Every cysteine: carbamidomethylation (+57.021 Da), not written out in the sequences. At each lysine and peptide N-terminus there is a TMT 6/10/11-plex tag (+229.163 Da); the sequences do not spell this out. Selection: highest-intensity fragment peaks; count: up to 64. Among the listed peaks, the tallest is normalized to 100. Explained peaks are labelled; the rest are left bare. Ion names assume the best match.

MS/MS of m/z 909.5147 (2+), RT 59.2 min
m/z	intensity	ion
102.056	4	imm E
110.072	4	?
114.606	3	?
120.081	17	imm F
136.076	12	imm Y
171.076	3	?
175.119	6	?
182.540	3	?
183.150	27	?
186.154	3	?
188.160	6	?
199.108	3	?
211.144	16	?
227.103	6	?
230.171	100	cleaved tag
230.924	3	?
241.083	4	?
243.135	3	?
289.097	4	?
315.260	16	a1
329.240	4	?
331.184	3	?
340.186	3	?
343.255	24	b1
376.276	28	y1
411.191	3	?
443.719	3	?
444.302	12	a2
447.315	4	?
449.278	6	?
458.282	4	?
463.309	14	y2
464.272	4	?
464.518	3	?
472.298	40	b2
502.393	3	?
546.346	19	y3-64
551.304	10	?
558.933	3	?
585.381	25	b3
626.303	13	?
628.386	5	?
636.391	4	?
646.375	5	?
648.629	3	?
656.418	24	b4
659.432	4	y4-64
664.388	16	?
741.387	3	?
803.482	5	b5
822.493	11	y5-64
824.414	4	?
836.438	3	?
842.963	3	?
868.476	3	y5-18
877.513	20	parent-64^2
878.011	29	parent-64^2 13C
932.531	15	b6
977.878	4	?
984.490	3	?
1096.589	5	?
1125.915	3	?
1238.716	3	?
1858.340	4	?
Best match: LELAFEYLM(ox)SK - very strong
Elemental formula: C79[13C]8H138N14[15N]2O23S
Precursor error: +5.4 ppm
Intensity explained: 65%
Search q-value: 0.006
Protein match: Sorting nexin-17 (Snx17, Q8BVL3)
Position in protein: 346-356

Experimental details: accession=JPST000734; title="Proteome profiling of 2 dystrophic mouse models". Organism(s): Mus musculus. The sample: strain: C57BL/6 background; material: tibialis anterior muscle; health: mixed: healthy and Duchenne muscular dystrophy models; multiplexed genotypes: wild type, mdx, mdx52 (3 mice each); fraction: IEF fraction 49. The protein sample was treated with trypsin for digestion. The instrument in this experiment was Q Exactive; ions were fragmented by HCD.